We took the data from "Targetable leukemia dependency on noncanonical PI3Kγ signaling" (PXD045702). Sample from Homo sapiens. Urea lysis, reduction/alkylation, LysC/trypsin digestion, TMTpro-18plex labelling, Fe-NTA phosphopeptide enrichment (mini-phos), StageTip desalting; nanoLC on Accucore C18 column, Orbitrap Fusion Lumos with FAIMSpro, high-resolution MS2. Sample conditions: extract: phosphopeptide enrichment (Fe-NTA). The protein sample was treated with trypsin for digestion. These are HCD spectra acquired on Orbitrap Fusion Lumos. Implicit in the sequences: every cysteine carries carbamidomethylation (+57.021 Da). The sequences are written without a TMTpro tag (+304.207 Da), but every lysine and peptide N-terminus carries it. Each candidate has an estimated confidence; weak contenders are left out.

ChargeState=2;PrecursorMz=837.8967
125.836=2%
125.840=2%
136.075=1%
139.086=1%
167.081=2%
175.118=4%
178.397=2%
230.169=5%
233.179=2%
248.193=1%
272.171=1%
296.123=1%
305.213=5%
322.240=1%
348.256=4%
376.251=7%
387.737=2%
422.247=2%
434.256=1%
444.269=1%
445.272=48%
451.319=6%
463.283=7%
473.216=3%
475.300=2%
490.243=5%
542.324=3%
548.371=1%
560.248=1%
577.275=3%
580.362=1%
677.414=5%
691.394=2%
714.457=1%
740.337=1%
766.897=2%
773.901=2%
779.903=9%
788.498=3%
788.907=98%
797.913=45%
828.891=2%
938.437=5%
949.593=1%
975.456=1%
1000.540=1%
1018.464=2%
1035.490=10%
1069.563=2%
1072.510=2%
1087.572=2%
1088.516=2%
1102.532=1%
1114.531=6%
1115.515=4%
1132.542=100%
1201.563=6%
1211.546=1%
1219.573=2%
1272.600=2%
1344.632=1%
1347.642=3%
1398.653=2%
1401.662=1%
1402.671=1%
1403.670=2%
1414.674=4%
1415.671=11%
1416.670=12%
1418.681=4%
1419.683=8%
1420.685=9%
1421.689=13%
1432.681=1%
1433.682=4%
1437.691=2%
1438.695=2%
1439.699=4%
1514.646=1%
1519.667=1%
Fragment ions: y1+ +R at 175.118, y4+ +PSM at 490.243, y5+ +S at 577.275, y6+ +Y at 740.337, y8+ +PT at 938.437, y9+ +P at 1035.490, y10+ +P at 1132.542, b1+ +A at 376.251, y4-NH3+ at 473.216, y5-NH3+ at 560.248, y9-NH3+ at 1018.464, y10-H2O+ at 1114.531, y10-NH3+ at 1115.515, y11-H3PO4+ at 1201.563, b2-H3PO4+ at 445.272, b3-H3PO4+ at 542.324, b7-H3PO4+ at 1000.540, b8-H3PO4+ at 1087.572, a1+ at 348.256, p-H3PO4++ at 788.907, p-H2O++ at 828.891, immonium Y at 136.075, tag ion at 305.213
Proposed peptides:
#1 AS(ph)PPPTYSPSMR, 99%
Modified residues: phosphorylation on S2; Chemical formula: C64[13C]7H113N16[15N]2O24PS; Share of listed intensity explained: 60%; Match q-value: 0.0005; Source protein: Protein tweety homolog 2 (TTYH2, Q9BSA4); Location: 503-514; Neutral mass: 1673.779 Da